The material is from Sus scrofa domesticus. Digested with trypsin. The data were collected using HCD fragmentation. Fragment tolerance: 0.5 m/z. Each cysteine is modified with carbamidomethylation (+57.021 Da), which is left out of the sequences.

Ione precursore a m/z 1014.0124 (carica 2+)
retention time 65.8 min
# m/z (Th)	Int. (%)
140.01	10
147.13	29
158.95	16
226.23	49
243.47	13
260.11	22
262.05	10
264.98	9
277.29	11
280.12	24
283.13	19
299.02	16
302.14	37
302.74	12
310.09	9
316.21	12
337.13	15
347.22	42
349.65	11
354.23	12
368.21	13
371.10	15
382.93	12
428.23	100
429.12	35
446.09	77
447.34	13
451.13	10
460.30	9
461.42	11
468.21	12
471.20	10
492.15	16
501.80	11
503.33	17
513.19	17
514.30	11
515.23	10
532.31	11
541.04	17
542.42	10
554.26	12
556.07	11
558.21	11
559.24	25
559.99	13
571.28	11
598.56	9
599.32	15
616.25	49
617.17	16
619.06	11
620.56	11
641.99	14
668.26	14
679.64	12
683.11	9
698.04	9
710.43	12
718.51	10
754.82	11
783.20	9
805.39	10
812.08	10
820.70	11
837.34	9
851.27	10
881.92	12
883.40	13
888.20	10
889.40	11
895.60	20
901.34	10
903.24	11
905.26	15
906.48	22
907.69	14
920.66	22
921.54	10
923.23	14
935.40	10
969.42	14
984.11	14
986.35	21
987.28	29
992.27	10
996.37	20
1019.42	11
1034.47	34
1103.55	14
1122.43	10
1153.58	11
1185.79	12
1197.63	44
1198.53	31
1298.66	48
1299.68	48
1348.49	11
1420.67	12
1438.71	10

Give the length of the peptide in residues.
Its length is 19 residues.

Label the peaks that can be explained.
147.13 is y1 +K, 260.11 is y2 +I, 347.22 is y3 +S, 460.30 is y4 +L, 906.48 is y9, 1034.47 is y10 +Q, 1197.63 is y11 +Y, 1298.66 is y12 +T, 302.14 is b2 +[+27.9949]-LC, 446.09 is b4 +SG, 559.24 is b5 +I, 616.25 is b6 +G, 371.10 is b3-H2O, 428.23 is b4-H2O, 1103.55 is b10-H2O, 429.12 is b4-H2O M+1, 617.17 is b6 M+1, 1198.53 is y11 M+1, 1299.68 is y12 M+1

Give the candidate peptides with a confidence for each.
[+27.9949]-LCSGIGLTYQSSSNALSIK
Confidence in the match: probable
Lower-ranked matches: nothing close

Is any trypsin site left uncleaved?
None were missed.

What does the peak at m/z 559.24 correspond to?
mz=559.24; ion=b5; description=the first 5 residues (LCSGI), charge 1+